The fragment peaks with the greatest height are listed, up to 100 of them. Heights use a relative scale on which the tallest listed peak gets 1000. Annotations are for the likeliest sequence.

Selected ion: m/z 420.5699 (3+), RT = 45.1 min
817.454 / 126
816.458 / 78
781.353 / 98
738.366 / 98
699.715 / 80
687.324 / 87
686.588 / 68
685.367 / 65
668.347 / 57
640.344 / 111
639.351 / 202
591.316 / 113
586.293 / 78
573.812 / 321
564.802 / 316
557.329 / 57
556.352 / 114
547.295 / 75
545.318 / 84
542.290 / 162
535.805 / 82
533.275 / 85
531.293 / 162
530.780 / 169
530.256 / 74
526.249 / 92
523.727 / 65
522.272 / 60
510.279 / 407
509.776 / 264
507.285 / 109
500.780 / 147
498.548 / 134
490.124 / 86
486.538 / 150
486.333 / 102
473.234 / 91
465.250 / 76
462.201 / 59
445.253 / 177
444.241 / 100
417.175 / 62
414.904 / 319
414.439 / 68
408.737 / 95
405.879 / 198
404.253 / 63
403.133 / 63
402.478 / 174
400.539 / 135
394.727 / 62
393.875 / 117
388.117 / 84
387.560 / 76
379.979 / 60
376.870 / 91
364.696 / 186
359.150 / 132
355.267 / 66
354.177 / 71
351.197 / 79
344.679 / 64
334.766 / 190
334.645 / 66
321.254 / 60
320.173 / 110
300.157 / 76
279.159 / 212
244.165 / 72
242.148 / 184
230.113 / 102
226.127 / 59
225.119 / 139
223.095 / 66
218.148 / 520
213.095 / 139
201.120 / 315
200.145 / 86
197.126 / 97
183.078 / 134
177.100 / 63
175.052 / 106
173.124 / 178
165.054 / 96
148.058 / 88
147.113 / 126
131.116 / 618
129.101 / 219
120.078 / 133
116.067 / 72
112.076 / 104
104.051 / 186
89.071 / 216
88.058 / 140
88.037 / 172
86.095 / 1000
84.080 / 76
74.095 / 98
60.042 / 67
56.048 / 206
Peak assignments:
84.080  imm. K-NH3
86.095  imm. L/I
120.078  imm. F
129.101  y1-H2O
147.113  y1
201.120  y2-NH3
218.148  y2
225.119  b2-NH3
242.148  b2
408.737  b7(2+)
414.904  p-NH3(3+)
444.241  y4
445.253  y8(2+)
500.780  y9-H2O(2+)
509.776  y9(2+)
557.329  y5
564.802  y10-H2O(2+)
573.812  y10(2+)
685.367  b6-H2O
816.458  b7
Proposed peptide: LQEGFKLPEAK [99%]
Molecular formula: C58H94N14O17
Mass error: -3.4 ppm
Intensity explained: 33%
Stretches of unproven order: G4-K6, P8-E9

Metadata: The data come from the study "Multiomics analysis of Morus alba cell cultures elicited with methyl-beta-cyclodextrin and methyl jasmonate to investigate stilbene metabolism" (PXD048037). The sample under study is from Morus alba. The sample: material: suspension culture cells; extract: total protein, phenol extraction, tryptic digest; treatment: control (unelicited); time: 72 h. Protein cleavage by trypsin. These are CID spectra acquired on 6550 iFunnel Q-TOF LC/MS.